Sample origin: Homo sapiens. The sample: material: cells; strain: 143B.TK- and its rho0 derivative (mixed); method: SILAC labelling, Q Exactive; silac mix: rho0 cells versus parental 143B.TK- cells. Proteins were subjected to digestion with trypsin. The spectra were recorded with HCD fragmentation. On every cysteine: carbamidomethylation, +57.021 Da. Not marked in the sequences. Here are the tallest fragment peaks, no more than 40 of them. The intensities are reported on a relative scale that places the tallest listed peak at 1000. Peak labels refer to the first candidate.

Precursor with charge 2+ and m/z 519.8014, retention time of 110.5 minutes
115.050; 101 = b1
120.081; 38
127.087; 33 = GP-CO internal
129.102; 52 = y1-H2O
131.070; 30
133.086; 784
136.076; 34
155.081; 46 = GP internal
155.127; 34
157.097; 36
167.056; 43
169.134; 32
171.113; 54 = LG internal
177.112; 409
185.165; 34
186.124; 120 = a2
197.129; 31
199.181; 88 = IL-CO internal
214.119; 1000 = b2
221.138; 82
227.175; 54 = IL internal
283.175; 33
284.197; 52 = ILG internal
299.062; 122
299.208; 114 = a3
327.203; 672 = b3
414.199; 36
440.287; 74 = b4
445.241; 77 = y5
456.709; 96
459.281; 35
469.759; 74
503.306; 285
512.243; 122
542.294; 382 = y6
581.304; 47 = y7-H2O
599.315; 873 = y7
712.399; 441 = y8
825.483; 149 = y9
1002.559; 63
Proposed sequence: [+43.0058]-AVILGPPGSGK (prob. 99%)
PTMs: carbamylation on the N-terminus; Formula: C46H79N13O14; Calculated mass: 1037.5869 Da; Error: +1.3 ppm; Source protein: Adenylate kinase 4, mitochondrial (AK4, P27144); Precursor neutral mass: 1037.588 Da; Order not fixed by the main ion series: P7-K11